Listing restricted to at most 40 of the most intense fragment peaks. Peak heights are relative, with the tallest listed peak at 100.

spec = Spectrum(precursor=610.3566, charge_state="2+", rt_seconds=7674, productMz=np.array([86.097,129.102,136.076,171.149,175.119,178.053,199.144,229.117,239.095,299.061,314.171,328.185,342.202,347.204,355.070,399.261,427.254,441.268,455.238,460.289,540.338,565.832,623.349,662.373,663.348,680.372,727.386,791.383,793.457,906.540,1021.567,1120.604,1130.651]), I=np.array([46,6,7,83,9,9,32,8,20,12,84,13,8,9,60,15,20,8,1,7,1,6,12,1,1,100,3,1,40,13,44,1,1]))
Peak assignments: immonium L/I (86.097), immonium Y (136.076), a2 (171.149), y1 (175.119), b2 (199.144), internal DL (229.117), b3 (314.171), internal VDL (328.185), internal DLI (342.202), y3 (347.204), a4 (399.261), b4 (427.254), internal VDLI (441.268), y4 (460.289), b5 (540.338), y5 (623.349), y6-NH3 (663.348), y6 (680.372), y7 (793.457), y8 (906.540), y9 (1021.567)
Peptide: VVDLIGYIATR 99%
PTMs: none
Elemental formula: C56H94N14O16
Measured neutral mass: 1218.699 Da
Stretches of unproven order: A9-T10

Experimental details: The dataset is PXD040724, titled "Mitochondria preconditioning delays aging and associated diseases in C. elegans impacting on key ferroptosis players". Sample from Caenorhabditis elegans. The sample: material: whole worms; extract: tryptic digest of worm lysate. enzyme=trypsin. Recorded on Q Exactive.